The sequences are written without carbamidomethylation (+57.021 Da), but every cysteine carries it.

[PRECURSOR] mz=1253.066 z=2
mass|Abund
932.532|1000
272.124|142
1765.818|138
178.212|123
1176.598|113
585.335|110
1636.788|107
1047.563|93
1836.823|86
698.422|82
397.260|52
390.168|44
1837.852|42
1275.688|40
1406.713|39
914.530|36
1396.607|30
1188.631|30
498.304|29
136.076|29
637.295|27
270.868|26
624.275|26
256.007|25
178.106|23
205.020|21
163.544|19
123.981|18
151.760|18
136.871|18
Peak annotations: y3+ 397.260, y4+ 498.304, y5+ 585.335, y6+ 698.422, y8+ 932.532, y9+ 1047.563, y10+ 1176.598, y11+ 1275.688, y12+ 1406.713, y14+ 1636.788, y15+ 1765.818, y16+ 1836.823, b3+ 272.124, y8-H2O+ 914.530, imm Y 136.076
Shortlist:
#1 GDVFSYAEDDMVEDPHLSTHLK [almost certain, 99%]
Modified residues: none | Molecular formula: C109H161N27O39S | Theoretical neutral mass: 2504.1166 Da | Matched intensity: 81% | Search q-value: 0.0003 | Taxon: Trichoplusia ni | Observed mass: 2504.117 Da | Order taken from the database: G1-V3, F4-Y6, P15-H16, H20-K22

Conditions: The study covers Spodoptera frugiperda and Trichoplusia ni. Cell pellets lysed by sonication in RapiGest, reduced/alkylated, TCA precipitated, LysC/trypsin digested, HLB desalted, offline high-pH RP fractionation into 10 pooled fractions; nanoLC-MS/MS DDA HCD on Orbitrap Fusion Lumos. Experimental condition: strain: High Five; material: cells; extract: tryptic peptides, high pH reversed-phase prefractionated; method: MaxQuant Andromeda peak list, HCD FTMS. Peptides were generated by digestion with trypsin. Note that fragments of known charge are reported as if singly charged.